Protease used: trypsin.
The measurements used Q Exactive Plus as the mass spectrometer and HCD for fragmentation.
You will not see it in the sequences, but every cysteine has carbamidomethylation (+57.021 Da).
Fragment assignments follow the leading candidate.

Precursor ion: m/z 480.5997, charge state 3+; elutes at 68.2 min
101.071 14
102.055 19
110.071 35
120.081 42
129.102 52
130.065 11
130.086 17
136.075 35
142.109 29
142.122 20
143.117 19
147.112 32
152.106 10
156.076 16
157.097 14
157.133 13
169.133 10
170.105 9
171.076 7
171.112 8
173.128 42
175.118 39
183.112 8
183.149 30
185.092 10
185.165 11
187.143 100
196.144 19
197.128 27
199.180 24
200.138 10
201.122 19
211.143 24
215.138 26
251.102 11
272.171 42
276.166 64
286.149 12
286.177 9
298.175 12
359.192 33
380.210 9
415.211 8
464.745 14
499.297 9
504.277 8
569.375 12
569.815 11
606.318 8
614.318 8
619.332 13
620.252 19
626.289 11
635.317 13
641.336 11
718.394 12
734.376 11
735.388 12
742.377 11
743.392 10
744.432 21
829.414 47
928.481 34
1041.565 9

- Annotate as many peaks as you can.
  175.118 y(1)+, 276.166 y(2)+, 504.277 y(4)+, 641.336 y(5)+, 742.377 y(6)+, 829.414 y(7)+, 415.211 y(7)++, 928.481 y(8)+, 464.745 y(8)++, 1041.565 y(9)+, 569.815 y(10)++, 380.210 y(10)+++, 215.138 b(2)+, 197.128 b(2)-H2O+, 187.143 a(2)+, 298.175 int(SPI), 110.071 Imm-H

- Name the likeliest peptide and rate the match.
  LTSPIVSTHLDTR (0.99)